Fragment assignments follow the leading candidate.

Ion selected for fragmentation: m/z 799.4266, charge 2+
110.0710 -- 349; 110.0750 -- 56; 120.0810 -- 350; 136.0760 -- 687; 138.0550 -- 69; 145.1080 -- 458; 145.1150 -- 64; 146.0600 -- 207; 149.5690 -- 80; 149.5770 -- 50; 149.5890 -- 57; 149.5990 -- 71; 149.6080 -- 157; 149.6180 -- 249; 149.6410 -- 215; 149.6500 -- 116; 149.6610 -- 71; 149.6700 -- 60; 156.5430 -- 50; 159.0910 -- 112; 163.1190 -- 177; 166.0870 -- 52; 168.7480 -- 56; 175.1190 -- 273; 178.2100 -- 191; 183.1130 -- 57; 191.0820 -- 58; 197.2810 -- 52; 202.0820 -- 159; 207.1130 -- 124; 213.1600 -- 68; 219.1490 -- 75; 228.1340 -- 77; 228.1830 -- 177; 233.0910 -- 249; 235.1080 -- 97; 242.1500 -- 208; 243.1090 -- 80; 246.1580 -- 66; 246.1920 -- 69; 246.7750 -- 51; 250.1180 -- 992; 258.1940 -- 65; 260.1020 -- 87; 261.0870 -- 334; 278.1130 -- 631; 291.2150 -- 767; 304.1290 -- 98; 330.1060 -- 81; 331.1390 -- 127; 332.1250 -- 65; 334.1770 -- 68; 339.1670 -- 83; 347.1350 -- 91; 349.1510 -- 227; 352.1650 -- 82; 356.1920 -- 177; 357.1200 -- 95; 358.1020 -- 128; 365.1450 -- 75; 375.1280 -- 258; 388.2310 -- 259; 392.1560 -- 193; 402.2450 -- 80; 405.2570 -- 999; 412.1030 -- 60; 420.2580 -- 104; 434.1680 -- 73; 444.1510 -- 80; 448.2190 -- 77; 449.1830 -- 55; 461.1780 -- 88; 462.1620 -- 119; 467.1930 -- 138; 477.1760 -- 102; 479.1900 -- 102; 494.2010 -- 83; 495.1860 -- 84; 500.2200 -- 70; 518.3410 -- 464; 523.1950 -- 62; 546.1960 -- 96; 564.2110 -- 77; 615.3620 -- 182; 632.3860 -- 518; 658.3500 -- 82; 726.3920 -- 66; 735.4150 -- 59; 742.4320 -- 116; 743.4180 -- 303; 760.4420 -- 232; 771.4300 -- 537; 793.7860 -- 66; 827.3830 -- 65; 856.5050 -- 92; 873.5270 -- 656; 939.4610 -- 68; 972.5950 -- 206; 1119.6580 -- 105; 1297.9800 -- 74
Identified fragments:
  291.2150 y1
  405.2570 y2
  518.3410 y3
  632.3860 y4
  760.4420 y5
  873.5270 y6
  972.5950 y7
  1119.6580 y8
  278.1130 b2
  392.1560 b3
  479.1900 b4
  388.2310 y2-NH3
  615.3620 y4-NH3
  743.4180 y5-NH3
  856.5050 y6-NH3
  260.1020 b2-H2O
  261.0870 b2-NH3
  375.1280 b3-NH3
  461.1780 b4-H2O
  462.1620 b4-NH3
  250.1180 a2
  202.0820 int NS
  207.1130 int SF-CO
  213.1600 int VL
  228.1340 int NL
  235.1080 int SF
  242.1500 int LQ
  243.1090 int QN
  331.1390 int NSF-H2O
  334.1770 int SFV
  347.1350 int YNS-H2O
  349.1510 int NSF
  356.1920 int LQN
  365.1450 int YNS
  448.2190 int NSFV
  120.0810 imm. F
  136.0760 imm. Y
  145.1080 tag ion
Top candidate: NYNSFVLQNLNK(+144.10) - confident
Modified residues: an iTRAQ 4-plex tag on K12 | Molecular formula: C69[13C]3H112N19[15N]O21 | Calculated monoisotopic mass: 1596.8382 Da | Cleavages seen: 10 of 11 | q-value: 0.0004 | Neutral mass: 1596.839 Da

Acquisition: Sample organism: Mus musculus. Conditions of this sample: material: sperm; itraq mix: Cmtm4 knockout and wild type. Cleaved with trypsin. MS used: Q Exactive.